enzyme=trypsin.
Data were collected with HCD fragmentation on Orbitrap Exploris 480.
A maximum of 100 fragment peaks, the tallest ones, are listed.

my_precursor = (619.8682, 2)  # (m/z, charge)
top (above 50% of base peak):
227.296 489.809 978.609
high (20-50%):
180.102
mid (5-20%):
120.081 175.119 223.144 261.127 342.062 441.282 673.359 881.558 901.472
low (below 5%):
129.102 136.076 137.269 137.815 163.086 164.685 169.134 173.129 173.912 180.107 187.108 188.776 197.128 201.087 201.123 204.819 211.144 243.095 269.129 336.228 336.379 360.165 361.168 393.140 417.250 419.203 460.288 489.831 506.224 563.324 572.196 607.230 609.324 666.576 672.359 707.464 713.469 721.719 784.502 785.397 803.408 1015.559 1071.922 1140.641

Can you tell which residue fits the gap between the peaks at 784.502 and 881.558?
A difference of 97.056 is observed; it matches proline (P), residue mass 97.053.

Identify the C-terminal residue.
Arginine, written R.

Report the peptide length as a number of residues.
11 amino acid residues.

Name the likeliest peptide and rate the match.
1. IM[Oxidation]PPALALQLR (0.99)

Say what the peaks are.
y1+ 175.119
y6+ 713.469
y7+ 784.502
y8+ 881.558
y8++ 441.282
y9+ 978.609
y9++ 489.809
y10++ 563.324
b2+ 261.127
b2-CH4SO+ 197.128

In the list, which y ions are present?
y1, y6, y7, y8, y9 and y10.